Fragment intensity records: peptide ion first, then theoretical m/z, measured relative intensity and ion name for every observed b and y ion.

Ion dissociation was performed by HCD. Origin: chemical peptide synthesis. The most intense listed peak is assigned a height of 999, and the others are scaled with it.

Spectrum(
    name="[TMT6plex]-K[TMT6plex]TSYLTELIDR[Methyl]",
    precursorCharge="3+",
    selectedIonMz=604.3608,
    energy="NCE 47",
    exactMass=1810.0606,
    data=[(189.135, 999, "y1"), (294.218, 60, "b1++"), (304.162, 50, "y2"), (344.742, 70, "b2++"), (388.258, 200, "b3++"), (417.246, 40, "y3"), (469.789, 170, "b4++"), (526.331, 100, "b5++"), (530.330, 60, "y4"), (576.855, 80, "b6++"), (587.428, 20, "b1"), (641.376, 60, "b7++"), (659.372, 20, "y5"), (754.460, 20, "b9++"), (760.420, 40, "y6"), (775.508, 10, "b3"), (873.504, 20, "y7"), (938.571, 20, "b4"), (1036.567, 10, "y8"), (1123.599, 20, "y9"), (1224.647, 10, "y10")]
)

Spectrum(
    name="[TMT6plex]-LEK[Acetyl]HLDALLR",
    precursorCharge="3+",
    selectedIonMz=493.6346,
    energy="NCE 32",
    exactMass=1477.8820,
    data=[(175.119, 170, "y1"), (288.203, 30, "y2"), (343.254, 50, "b1"), (390.234, 999, "b4++"), (401.287, 70, "y3"), (419.251, 160, "y7++"), (446.776, 160, "b5++"), (472.324, 410, "y4"), (504.303, 549, "y8++"), (539.808, 230, "b7++"), (587.351, 919, "y5"), (596.350, 80, "b8++"), (642.402, 559, "b3"), (700.435, 719, "y6"), (779.461, 140, "b4"), (837.494, 80, "y7")]
)

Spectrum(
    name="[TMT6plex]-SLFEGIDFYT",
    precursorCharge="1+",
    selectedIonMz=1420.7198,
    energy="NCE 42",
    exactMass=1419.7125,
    data=[(317.202, 999, "b1"), (430.286, 689, "b2"), (577.355, 410, "b3"), (706.397, 350, "b4"), (763.419, 300, "b5"), (876.503, 40, "b6"), (991.530, 150, "b7")]
)

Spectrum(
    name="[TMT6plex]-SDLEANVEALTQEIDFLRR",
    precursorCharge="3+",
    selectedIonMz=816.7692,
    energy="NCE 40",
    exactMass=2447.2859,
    data=[(175.119, 460, "y1"), (222.656, 10, "y3++"), (296.190, 579, "y4++"), (317.202, 60, "b1"), (331.220, 30, "y2"), (353.703, 30, "y5++"), (410.245, 70, "y6++"), (432.229, 370, "b2"), (444.304, 20, "y3"), (474.767, 20, "y7++"), (538.796, 20, "y8++"), (545.313, 240, "b3"), (589.320, 50, "y9++"), (591.373, 170, "y4"), (645.862, 30, "y10++"), (674.356, 689, "b4"), (681.380, 70, "y11++"), (706.399, 40, "y5"), (745.393, 509, "b5"), (745.902, 10, "y12++"), (795.436, 20, "y13++"), (819.484, 40, "y6"), (852.457, 20, "y14++"), (859.436, 999, "b6"), (887.976, 50, "y15++"), (948.526, 30, "y7"), (952.497, 10, "y16++"), (958.504, 200, "b7"), (1009.039, 60, "y17++"), (1066.553, 10, "y18++"), (1076.585, 30, "y8"), (1087.547, 250, "b8"), (1137.594, 40, "b18++"), (1158.584, 170, "b9"), (1177.632, 50, "y9"), (1271.668, 40, "b10"), (1290.716, 20, "y10"), (1361.754, 20, "y11"), (1372.716, 10, "b11"), (1490.796, 10, "y12")]
)

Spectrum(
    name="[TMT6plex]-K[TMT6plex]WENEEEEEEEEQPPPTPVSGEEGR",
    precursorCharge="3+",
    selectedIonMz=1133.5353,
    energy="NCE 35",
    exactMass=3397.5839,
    data=[(175.119, 60, "y1"), (181.095, 20, "y3++"), (232.140, 110, "y2"), (361.183, 80, "y3"), (415.704, 90, "y8++"), (451.779, 50, "b3++"), (508.800, 50, "b4++"), (514.754, 30, "y10++"), (547.247, 60, "y5"), (563.280, 509, "y11++"), (573.321, 150, "b5++"), (587.428, 160, "b1"), (611.807, 180, "y12++"), (634.279, 130, "y6"), (637.843, 180, "b6++"), (702.364, 280, "b7++"), (766.885, 300, "b8++"), (773.507, 30, "b2"), (830.400, 420, "y8"), (831.407, 559, "b9++"), (895.928, 380, "b10++"), (902.550, 70, "b3"), (931.448, 90, "y9"), (960.449, 280, "b11++"), (1016.593, 50, "b4"), (1024.970, 280, "b12++"), (1028.501, 440, "y10"), (1089.000, 100, "b13++"), (1125.553, 619, "y11"), (1145.635, 90, "b5"), (1222.606, 999, "y12"), (1274.678, 100, "b6"), (1333.629, 100, "b18++"), (1350.665, 60, "y13"), (1403.721, 70, "b7"), (1479.707, 50, "y14"), (1532.763, 70, "b8"), (1608.750, 30, "y15"), (1661.806, 60, "b9")]
)

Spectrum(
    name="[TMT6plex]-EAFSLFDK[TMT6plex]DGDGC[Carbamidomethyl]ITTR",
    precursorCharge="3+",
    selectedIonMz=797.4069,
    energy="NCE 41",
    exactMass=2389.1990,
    data=[(175.119, 519, "y1"), (276.167, 120, "y2"), (359.213, 709, "b1"), (377.214, 100, "y3"), (430.250, 500, "b2"), (490.298, 70, "y4"), (577.318, 340, "b3"), (650.329, 30, "y5"), (664.350, 480, "b4"), (676.346, 220, "y10++"), (698.897, 50, "b8++"), (707.350, 999, "y6"), (733.859, 20, "y11++"), (756.411, 140, "b9++"), (777.434, 200, "b5"), (784.922, 20, "b10++"), (807.393, 30, "y12++"), (822.377, 30, "y7"), (842.435, 140, "b11++"), (863.935, 10, "y13++"), (870.946, 70, "b12++"), (879.399, 500, "y8"), (907.451, 60, "y14++"), (924.503, 70, "b6"), (950.961, 50, "b13++"), (980.985, 20, "y15++"), (994.426, 70, "y9"), (1007.503, 10, "b14++"), (1016.504, 20, "y16++"), (1039.530, 180, "b7"), (1108.551, 30, "b16++"), (1351.684, 20, "y10"), (1466.711, 10, "y11")]
)

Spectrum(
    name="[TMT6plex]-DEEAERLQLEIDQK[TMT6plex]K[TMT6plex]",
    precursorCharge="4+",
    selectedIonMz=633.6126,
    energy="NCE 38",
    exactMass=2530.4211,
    data=[(345.197, 360, "b1"), (367.270, 70, "y2++"), (376.276, 400, "y1"), (431.300, 999, "y3++"), (474.240, 210, "b2"), (480.235, 200, "b6++"), (488.813, 150, "y4++"), (536.777, 30, "b7++"), (545.355, 160, "y5++"), (577.029, 70, "y10+++"), (603.282, 350, "b3"), (609.877, 160, "y6++"), (643.723, 80, "y12+++"), (657.349, 30, "b9++"), (666.419, 160, "y7++"), (674.319, 240, "b4"), (686.737, 40, "y13+++"), (719.391, 20, "b14+++"), (721.870, 120, "b10++"), (729.751, 70, "y14+++"), (730.448, 130, "y8++"), (733.534, 20, "y2"), (778.412, 40, "b11++"), (803.362, 150, "b5"), (835.925, 290, "b12++"), (861.592, 20, "y3"), (899.955, 20, "b13++"), (976.619, 20, "y4"), (1072.547, 10, "b7"), (1442.732, 20, "b10"), (1670.844, 10, "b12")]
)

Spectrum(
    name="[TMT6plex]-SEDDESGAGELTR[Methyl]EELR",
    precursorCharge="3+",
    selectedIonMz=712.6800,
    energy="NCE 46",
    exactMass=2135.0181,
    data=[(175.119, 999, "y1"), (209.126, 60, "y3++"), (288.203, 689, "y2"), (317.202, 170, "b1"), (358.706, 40, "y5++"), (409.230, 30, "y6++"), (417.246, 120, "y3"), (446.245, 160, "b2"), (465.772, 110, "y7++"), (530.293, 10, "y8++"), (546.288, 130, "y4"), (558.804, 10, "y9++"), (561.272, 350, "b3"), (622.833, 40, "y11++"), (666.349, 70, "y12++"), (676.299, 999, "b4"), (730.871, 100, "y13++"), (788.384, 70, "y14++"), (795.876, 30, "b13++"), (805.341, 270, "b5"), (892.373, 80, "b6"), (949.395, 210, "b7"), (1020.432, 60, "b8"), (1077.453, 70, "b9"), (1206.496, 50, "b10")]
)

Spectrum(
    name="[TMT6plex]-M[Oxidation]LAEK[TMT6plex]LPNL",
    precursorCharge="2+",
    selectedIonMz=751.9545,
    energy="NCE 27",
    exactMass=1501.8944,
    data=[(246.145, 20, "y2"), (343.198, 300, "y3"), (377.206, 160, "b1"), (456.282, 50, "y4"), (490.290, 100, "b2"), (524.317, 150, "b5++"), (561.327, 70, "b3"), (580.859, 999, "b6++"), (629.386, 100, "b7++"), (686.407, 420, "b8++"), (690.369, 120, "b4"), (813.540, 110, "y5"), (942.582, 70, "y6"), (1013.619, 90, "y7"), (1047.627, 20, "b5"), (1126.703, 100, "y8"), (1160.711, 120, "b6")]
)

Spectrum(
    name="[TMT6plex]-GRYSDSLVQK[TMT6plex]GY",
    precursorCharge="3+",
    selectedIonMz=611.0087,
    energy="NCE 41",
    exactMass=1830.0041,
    data=[(182.081, 80, "y1"), (222.150, 110, "b2++"), (239.103, 30, "y2"), (347.198, 60, "b4++"), (404.711, 999, "b5++"), (443.293, 70, "b2"), (448.227, 310, "b6++"), (504.769, 240, "b7++"), (554.303, 120, "b8++"), (596.361, 400, "y3"), (606.356, 30, "b3"), (618.333, 150, "b9++"), (693.388, 40, "b4"), (724.419, 460, "y4"), (808.415, 470, "b5"), (823.488, 250, "y5"), (895.447, 200, "b6"), (936.572, 50, "y6"), (1008.531, 240, "b7"), (1023.604, 150, "y7"), (1107.600, 140, "b8"), (1235.658, 140, "b9"), (1388.726, 30, "y10")]
)

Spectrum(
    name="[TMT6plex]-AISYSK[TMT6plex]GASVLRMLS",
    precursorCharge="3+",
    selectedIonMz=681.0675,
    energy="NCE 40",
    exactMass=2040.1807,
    data=[(106.050, 20, "y1"), (219.134, 70, "y2"), (301.207, 999, "b1"), (414.291, 450, "b2"), (501.323, 330, "b3"), (506.276, 80, "y4"), (554.842, 210, "b6++"), (583.353, 210, "b7++"), (618.871, 280, "b8++"), (619.360, 260, "y5"), (645.892, 80, "y10++"), (662.387, 829, "b9++"), (664.387, 160, "b4"), (689.408, 120, "y11++"), (711.922, 559, "b10++"), (718.428, 70, "y6"), (751.419, 100, "b5"), (768.464, 450, "b11++"), (770.940, 120, "y12++"), (805.460, 130, "y7"), (814.456, 310, "y13++"), (870.998, 190, "y14++"), (876.497, 180, "y8"), (912.034, 40, "b13++"), (933.519, 390, "y9")]
)

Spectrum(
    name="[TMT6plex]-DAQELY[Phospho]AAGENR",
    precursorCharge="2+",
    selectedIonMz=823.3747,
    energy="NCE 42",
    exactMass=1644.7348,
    data=[(175.119, 539, "y1"), (289.162, 679, "y2"), (345.197, 999, "b1"), (416.234, 380, "b2"), (418.204, 80, "y3"), (475.226, 190, "y4"), (544.293, 410, "b3"), (546.263, 120, "y5"), (617.300, 130, "y6"), (673.335, 659, "b4"), (786.419, 420, "b5"), (860.330, 50, "y7"), (973.414, 60, "y8"), (1029.449, 110, "b6"), (1100.486, 60, "b7"), (1102.456, 10, "y9"), (1171.523, 20, "b8"), (1228.545, 10, "b9"), (1301.552, 90, "y11")]
)

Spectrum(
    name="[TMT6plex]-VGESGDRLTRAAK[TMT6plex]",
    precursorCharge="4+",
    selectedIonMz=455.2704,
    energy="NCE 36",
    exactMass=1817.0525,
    data=[(224.160, 20, "y2++"), (329.239, 260, "b1"), (337.729, 40, "y4++"), (348.900, 999, "y7+++"), (376.276, 430, "y1"), (386.260, 480, "b2"), (387.242, 340, "y8+++"), (388.253, 160, "y5++"), (406.249, 50, "y9+++"), (434.244, 160, "b10+++"), (435.260, 699, "y10+++"), (444.795, 529, "y6++"), (447.313, 310, "y2"), (465.746, 130, "b7++"), (497.281, 250, "y12+++"), (515.303, 819, "b3"), (518.350, 260, "y3"), (522.846, 70, "y7++"), (580.359, 30, "y8++"), (602.335, 130, "b4"), (659.356, 120, "b5"), (745.418, 90, "y12++"), (774.383, 290, "b6")]
)

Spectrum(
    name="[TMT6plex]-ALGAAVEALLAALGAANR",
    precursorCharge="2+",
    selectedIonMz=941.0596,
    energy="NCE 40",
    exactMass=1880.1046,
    data=[(175.119, 390, "y1"), (289.162, 60, "y2"), (301.207, 999, "b1"), (360.199, 70, "y3"), (414.291, 380, "b2"), (431.236, 60, "y4"), (471.313, 480, "b3"), (488.258, 150, "y5"), (542.350, 559, "b4"), (601.342, 90, "y6"), (613.387, 619, "b5"), (672.379, 110, "y7"), (712.456, 270, "b6"), (743.416, 160, "y8"), (841.498, 360, "b7"), (856.500, 140, "y9"), (912.535, 490, "b8"), (969.584, 120, "y10"), (1025.619, 240, "b9"), (1040.621, 290, "y11"), (1138.703, 90, "b10"), (1169.664, 210, "y12"), (1209.740, 60, "b11"), (1268.732, 170, "y13"), (1280.778, 20, "b12"), (1339.769, 170, "y14"), (1410.806, 80, "y15"), (1467.828, 280, "y16"), (1580.912, 150, "y17")]
)